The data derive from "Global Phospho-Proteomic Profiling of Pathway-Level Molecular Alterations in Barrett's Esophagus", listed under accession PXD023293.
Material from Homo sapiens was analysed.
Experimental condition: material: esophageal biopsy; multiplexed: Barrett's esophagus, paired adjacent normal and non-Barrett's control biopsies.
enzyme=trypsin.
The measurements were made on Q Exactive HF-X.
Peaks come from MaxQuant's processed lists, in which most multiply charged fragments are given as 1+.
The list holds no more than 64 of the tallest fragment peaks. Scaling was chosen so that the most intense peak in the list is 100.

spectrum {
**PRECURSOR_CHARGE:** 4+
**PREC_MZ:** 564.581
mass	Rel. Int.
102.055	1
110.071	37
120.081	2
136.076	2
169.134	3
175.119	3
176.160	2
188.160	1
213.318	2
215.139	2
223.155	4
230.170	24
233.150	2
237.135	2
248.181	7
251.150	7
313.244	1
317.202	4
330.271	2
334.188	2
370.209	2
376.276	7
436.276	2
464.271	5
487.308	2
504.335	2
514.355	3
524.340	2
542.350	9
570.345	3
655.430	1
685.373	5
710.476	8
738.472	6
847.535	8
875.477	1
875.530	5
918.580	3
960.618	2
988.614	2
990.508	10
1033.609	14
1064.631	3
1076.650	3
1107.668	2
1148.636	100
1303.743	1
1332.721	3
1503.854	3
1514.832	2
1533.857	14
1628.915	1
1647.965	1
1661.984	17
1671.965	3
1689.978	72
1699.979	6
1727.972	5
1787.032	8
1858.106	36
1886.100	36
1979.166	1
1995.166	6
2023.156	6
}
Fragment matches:
ion	m/z
b6+	1148.64
b9+	1689.98
imm H	110.07
b11+	1886.10
a11+	1858.11
intact tag	230.17
a9+	1661.98
b5+	1033.61
int. PSK[TMT6plex]	542.35
b10+	1787.03
int. HL	251.15
b12+	2023.16
a12+	1995.17
int. PSK[TMT6plex]PV	738.47
b2+	464.27
int. PSK[TMT6plex]PVH	875.53
int. PK[TMT6plex]DD	685.37
int. HL-CO	223.16
b1+	317.20
b9-H2O+	1671.97
b4+	918.58
int. PK[TMT6plex]D	570.35
b8+	1332.72
int. PVH	334.19
int. PSK[TMT6plex]-H2O	524.34
y3+	370.21
imm F	120.08
y2+	233.15
y8+	1107.67
y2-H2O+	215.14
a2+	436.28
int. VH	237.14
y1-H2O+	102.06
Sequences that fit:
* [TMT6plex]-SFPK[TMT6plex]DDPSK[TMT6plex]PVHLT 99%
Mods: a TMT 6/10/11-plex tag on the N-terminus, a TMT 6/10/11-plex tag on K4 and a TMT 6/10/11-plex tag on K9; Calculated monoisotopic mass: 2254.2930 Da; Bond coverage: 10 of 13; Source protein: Large ribosomal subunit protein uL3 (RPL3, P39023); Protein positions: 31-44; Precursor neutral mass: 2254.295 Da